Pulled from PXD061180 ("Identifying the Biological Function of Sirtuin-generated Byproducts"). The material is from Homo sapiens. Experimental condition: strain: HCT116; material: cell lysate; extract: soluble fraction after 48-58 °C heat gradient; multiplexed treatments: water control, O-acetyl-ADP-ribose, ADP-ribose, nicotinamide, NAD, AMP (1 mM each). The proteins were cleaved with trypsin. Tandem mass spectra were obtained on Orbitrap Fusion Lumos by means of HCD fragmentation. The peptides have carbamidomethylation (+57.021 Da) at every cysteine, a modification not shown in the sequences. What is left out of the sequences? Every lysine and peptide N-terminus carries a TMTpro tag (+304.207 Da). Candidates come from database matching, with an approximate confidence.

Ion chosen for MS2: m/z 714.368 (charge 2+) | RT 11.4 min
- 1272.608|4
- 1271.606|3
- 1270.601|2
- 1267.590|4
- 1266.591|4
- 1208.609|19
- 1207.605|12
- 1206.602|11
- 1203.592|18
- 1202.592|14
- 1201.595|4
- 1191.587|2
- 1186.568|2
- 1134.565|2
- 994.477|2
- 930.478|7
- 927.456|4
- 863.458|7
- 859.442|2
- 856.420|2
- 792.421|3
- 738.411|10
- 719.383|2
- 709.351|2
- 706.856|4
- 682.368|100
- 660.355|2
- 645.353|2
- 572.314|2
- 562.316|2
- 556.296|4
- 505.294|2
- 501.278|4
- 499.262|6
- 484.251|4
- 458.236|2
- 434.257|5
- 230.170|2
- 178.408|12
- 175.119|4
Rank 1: EAGM[Oxidation]FAPTQR (prob. 0.90)
Modified residues: oxidation on M4 | Elemental formula: C55[13C]7H99N15[15N]2O19S | Calculated mass: 1426.7199 Da | Bonds covered: 7 of 9 | Source protein: Choline-phosphate cytidylyltransferase A (PCYT1A, P49585) | Taxon: Homo sapiens | Neutral mass: 1426.721 Da | Order taken from the database: P7-Q9
Fragment ions: y1 +R 175.119; y4 +PTQ 501.278; y5 +A 572.314; y6 +F 719.383; y9 +AGM[Oxidation] 994.477; b1 +E 434.257; b2 +A 505.294; b3 +G 562.316; b4 +M[Oxidation] 709.351; b5 +F 856.420; b6 +A 927.456; y4-NH3 484.251; y8-CH4SO 859.442; y9-CH4SO 930.478; b4-CH4SO 645.353; b5-CH4SO 792.421; b6-CH4SO 863.458; precursor-CH4SO++ 682.368